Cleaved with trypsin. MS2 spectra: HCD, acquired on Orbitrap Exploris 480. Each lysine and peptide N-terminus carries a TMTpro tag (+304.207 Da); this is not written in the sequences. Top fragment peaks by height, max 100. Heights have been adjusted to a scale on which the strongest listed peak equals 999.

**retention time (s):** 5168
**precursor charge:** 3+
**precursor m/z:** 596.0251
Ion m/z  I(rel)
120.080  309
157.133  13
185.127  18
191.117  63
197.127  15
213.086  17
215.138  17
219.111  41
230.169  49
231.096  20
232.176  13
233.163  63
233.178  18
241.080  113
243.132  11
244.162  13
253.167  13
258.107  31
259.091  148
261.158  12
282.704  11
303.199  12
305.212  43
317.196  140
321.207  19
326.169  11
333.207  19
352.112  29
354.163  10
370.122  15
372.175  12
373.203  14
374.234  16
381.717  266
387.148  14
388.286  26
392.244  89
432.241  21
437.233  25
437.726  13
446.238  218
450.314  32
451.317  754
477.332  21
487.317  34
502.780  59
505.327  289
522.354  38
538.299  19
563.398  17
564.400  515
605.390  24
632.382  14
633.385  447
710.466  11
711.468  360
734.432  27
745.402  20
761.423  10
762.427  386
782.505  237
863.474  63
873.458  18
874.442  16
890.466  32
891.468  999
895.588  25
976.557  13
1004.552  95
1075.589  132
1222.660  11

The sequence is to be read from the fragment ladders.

Given a precursor m/z of 596.0251 and a charge of 3+, the neutral mass equals 1785.053 Da.

y series, read from the C-terminus, beginning at water plus a proton (19.018):
y1 451.317: +432.299 = K(+304.21)
y2 564.400: +113.083 = L/I
y3 711.468: +147.068 = F
y4 782.505: +71.037 = A
y5 895.588: +113.083 = L/I
Delta mass, final y ion to intact peptide (MH+): 890.47 = unidentified residues

b series, reading in from the N-terminus, initial value a proton (1.007):
b1 392.244: +391.237 = S with the terminal +304.21
b2 505.327: +113.083 = L/I
b3 633.385: +128.058 = Q
b4 762.427: +129.042 = E
b5 891.468: +129.041 = E
b6 1004.552: +113.084 = L/I
b7 1075.589: +71.037 = A
b8 1222.660: +147.071 = F
Mass difference, last b ion to MH+ minus H2O: 545.39 = a gap consistent with K(+304.21) + L/I

The peptide comes out as SLQEEIAFLK, calculated mass 1785.053 Da. The mass differences alone cannot distinguish L from I.

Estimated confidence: very strong
Interpreted peaks: immonium F (120.080), internal IA-CO (157.133), internal IA (185.127), internal AF-CO (191.117), internal EI-CO (215.138), internal AF (219.111), internal EE-CO (231.096), internal FL-CO (233.163), internal EE-H2O (241.080), internal EI (243.132), internal QE (258.107), internal EE (259.091), internal FL (261.158), y(2)++ (282.704), intact tag (305.212), internal EEI-H2O (354.163), internal EEI (372.175), internal QEE (387.148), b(1)+ (392.244), y(1)+ (451.317), a(2)+ (477.332), b(2)-H2O+ (487.317), b(2)+ (505.327), y(2)+ (564.400), a(3)+ (605.390), b(3)+ (633.385), y(3)+ (711.468), a(4)+ (734.432), b(4)-NH3+ (745.402), b(4)+ (762.427), y(4)+ (782.505), a(5)+ (863.474), b(5)-H2O+ (873.458), b(5)-NH3+ (874.442), b(5)+ (891.468), y(5)+ (895.588), a(6)+ (976.557), b(6)+ (1004.552), b(7)+ (1075.589), b(8)+ (1222.660)